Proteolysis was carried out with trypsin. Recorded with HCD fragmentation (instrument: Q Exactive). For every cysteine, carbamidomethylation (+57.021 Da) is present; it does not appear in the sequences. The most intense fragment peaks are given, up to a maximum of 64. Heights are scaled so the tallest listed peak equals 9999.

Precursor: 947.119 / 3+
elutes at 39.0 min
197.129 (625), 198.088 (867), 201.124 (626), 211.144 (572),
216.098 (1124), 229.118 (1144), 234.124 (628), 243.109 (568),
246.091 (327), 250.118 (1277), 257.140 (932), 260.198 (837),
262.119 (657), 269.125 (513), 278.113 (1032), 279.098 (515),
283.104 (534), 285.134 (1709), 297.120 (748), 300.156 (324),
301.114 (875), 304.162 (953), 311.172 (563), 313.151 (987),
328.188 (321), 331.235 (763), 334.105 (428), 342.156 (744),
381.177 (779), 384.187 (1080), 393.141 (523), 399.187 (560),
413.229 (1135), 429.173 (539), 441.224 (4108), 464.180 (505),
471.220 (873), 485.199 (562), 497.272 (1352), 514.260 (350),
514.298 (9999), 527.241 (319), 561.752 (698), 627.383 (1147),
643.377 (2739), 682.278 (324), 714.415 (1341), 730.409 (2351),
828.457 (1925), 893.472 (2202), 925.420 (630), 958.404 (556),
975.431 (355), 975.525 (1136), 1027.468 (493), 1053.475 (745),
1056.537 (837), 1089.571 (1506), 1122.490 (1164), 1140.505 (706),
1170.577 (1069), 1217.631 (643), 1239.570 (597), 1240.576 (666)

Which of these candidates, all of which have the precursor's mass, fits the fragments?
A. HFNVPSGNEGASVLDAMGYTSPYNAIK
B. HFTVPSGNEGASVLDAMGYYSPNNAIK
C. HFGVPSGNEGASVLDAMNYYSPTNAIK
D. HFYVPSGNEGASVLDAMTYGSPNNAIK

C; HFGVPSGNEGASVLDAMNYYSPTNAIK. Number of matched b and y ions: 5 for A, 3 for B, 15 for C and 3 for D.

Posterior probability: 99%
Peak assignments: 198.088 int GAS-H2O; 216.098 int GAS; 257.140 a_2; 260.198 y_2; 283.104 int GNE-H2O; 285.134 b_2; 300.156 int LDA; 301.114 int GNE; 313.151 int PTN; 328.188 int VLD; 331.235 y_3; 342.156 b_3; 384.187 int PTNA; 413.229 a_4; 441.224 b_4; 485.199 int PSGNE; 497.272 int PTNAI; 527.241 b_11^2; 561.752 b_12-H2O^2; 643.377 y_6; 730.409 y_7; 893.472 y_8; 925.420 b_9; 1053.475 b_11; 1056.537 y_9; 1122.490 b_12-H2O; 1140.505 b_12; 1170.577 y_10; 1239.570 b_13; 1240.576 b_13 iso1